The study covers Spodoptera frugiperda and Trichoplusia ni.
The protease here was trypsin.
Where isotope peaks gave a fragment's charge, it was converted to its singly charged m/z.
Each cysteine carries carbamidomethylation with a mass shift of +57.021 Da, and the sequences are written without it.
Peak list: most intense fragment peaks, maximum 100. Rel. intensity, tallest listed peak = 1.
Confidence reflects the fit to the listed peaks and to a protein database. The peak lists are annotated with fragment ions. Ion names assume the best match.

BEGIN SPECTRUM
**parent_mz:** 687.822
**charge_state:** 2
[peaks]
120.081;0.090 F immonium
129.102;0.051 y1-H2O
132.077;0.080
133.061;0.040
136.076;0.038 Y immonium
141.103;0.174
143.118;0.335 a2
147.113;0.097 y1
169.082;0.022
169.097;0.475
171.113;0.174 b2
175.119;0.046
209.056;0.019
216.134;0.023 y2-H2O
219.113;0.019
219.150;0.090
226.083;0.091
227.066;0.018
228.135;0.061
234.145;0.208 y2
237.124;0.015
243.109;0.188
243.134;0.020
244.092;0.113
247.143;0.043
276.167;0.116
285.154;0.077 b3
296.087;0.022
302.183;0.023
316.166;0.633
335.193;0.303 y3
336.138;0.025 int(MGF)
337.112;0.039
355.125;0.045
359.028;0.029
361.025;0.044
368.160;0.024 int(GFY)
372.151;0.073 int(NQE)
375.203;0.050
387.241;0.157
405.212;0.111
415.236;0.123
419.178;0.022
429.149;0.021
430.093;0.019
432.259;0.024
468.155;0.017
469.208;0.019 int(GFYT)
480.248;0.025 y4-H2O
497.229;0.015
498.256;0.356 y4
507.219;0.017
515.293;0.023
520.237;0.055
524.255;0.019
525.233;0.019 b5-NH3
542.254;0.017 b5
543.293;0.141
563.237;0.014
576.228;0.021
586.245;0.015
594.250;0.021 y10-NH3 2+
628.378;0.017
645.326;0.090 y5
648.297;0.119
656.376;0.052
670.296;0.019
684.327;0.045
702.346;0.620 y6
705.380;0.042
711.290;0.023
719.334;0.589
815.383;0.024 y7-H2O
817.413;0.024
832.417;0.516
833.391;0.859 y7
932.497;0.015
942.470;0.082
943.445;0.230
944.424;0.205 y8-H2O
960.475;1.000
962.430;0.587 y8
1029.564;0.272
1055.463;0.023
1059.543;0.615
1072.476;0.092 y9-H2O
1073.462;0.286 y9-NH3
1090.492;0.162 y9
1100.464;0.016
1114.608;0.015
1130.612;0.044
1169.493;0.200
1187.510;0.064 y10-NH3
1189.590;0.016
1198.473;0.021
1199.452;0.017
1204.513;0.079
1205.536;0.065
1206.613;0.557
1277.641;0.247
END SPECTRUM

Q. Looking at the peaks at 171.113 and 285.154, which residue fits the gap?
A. The interval measures 114.041 and matches asparagine (N), residue mass 114.043.

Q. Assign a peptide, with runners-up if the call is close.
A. GLNQEMGFYTSK (99%)

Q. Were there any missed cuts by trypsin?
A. Missed sites: 0.

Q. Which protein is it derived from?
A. Dihydropyrimidine dehydrogenase [NADP(+)] (LOC118264031, A0A9R0EA36, Spodoptera frugiperda), residues 294 to 305; the same sequence is also encoded elsewhere (other genes: 2).